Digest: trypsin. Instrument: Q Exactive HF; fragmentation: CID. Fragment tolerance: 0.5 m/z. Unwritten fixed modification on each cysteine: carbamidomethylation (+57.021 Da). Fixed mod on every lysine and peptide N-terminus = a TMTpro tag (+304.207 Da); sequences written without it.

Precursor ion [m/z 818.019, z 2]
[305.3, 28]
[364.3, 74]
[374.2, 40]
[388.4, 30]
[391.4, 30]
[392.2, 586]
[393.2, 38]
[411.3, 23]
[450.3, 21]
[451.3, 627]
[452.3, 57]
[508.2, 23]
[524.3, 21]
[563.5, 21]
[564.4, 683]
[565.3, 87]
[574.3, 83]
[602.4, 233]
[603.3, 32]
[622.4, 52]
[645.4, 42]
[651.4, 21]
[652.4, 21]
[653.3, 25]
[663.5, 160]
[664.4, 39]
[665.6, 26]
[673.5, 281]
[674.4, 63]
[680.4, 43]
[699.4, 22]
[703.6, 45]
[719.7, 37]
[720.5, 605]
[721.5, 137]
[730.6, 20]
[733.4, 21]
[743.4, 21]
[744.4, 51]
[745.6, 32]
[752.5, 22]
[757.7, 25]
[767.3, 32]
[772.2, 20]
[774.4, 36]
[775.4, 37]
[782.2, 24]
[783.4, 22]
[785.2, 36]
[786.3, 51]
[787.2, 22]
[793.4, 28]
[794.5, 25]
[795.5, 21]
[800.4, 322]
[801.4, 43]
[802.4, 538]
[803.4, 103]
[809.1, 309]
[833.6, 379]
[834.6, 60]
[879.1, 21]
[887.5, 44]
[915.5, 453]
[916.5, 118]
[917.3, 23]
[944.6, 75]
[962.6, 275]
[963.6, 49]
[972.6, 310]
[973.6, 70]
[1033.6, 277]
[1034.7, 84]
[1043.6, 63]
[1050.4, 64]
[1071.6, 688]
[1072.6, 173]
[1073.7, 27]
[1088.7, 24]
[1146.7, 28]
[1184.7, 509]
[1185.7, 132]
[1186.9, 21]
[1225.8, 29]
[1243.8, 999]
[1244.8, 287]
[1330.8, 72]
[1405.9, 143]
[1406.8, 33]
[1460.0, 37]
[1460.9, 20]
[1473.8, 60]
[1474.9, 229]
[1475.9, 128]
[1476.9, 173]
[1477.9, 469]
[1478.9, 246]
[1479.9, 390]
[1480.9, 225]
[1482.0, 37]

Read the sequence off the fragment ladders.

The 2+ precursor at m/z 818.019 corresponds to a neutral mass of 1634.023 Da.

y ladder (C-terminus first), start = water + proton (19.018):
y1 451.3: +432.3 = K(+304.21)
y2 564.4: +113.1 = L/I
y3 663.5: +99.1 = V
y4 720.5: +57.0 = G
y5 833.6: +113.1 = L/I
y6 962.6: +129.0 = E
y7 1033.6: +71.0 = A
y8 1146.7: +113.1 = L/I
y9 1243.8: +97.1 = P
MH+ - last y ion: 391.2 = S with the terminal +304.21

b series (read from the N-terminus; start 1.007, a proton):
b1 392.2: +391.2 = S with the terminal +304.21
b3 602.4: +210.2 = possibly L/I + P (order not shown)
b4 673.5: +71.1 = A
b5 802.4: +128.9 = E
b6 915.5: +113.1 = L/I
b7 972.6: +57.1 = G
b8 1071.6: +99.0 = V
b9 1184.7: +113.1 = L/I
Whole peptide (MH+, less water) minus the last b ion: 432.3 = K(+304.21)

Match = SPLAELGVLK, mass (calc.) = 1634.026 Da. The steps do not tell L from I, so the letters chosen there are not shown by the ladders.

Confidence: 99%
Peak assignments: 451.3 = y1; 564.4 = y2; 663.5 = y3; 720.5 = y4; 833.6 = y5; 962.6 = y6; 1033.6 = y7; 1146.7 = y8; 1243.8 = y9; 622.4 = y9 2+; 392.2 = b1; 602.4 = b3; 673.5 = b4; 802.4 = b5; 915.5 = b6; 972.6 = b7; 1071.6 = b8; 1184.7 = b9; 1225.8 = y9-H2O; 364.3 = a1; 574.3 = a3; 887.5 = a6; 1043.6 = a8; 809.1 = precursor-H2O 2+; 393.2 = b1 M+1; 452.3 = y1 M+1; 565.3 = y2 M+1; 603.3 = b3 M+1; 664.4 = y3 M+1; 674.4 = b4 M+1; 721.5 = y4 M+1; 803.4 = b5 M+1; 834.6 = y5 M+1; 916.5 = b6 M+1; 963.6 = y6 M+1; 973.6 = b7 M+1; 1034.7 = y7 M+1; 1072.6 = b8 M+1; 1185.7 = b9 M+1; 1244.8 = y9 M+1